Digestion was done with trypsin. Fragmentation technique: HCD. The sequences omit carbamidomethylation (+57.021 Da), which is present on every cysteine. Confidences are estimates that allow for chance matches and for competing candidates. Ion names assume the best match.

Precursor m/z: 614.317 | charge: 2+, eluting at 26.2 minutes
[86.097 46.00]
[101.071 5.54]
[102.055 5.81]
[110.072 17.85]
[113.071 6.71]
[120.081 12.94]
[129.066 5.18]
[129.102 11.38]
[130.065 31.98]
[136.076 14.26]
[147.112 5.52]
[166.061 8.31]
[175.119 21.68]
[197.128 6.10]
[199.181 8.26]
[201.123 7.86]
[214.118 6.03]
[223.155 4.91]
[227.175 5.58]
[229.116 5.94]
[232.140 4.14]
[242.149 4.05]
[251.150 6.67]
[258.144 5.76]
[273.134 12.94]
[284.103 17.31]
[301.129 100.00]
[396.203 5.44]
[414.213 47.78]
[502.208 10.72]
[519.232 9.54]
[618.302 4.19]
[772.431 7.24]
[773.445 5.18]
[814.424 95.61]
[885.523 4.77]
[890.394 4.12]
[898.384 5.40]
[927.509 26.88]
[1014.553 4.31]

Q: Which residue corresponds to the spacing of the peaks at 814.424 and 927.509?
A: The spacing of 113.085 matches leucine or isoleucine (L/I), whose residue mass is 113.084.

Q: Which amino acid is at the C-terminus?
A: Arginine (R).

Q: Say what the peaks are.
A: y1 +R 175.12, y4 +PSC 519.23, y5 +V 618.30, y7 +PV 814.42, y8 +L 927.51, b2 +YH 301.13, b3 +L 414.21, y4-17 502.21, b3-18 396.20, a2 273.13, int PV 197.13, int HL-28 223.16, int HL 251.15, L/I immonium 86.10, H immonium 110.07, Y immonium 136.08

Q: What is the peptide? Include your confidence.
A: YHLPVVPSCR, 99%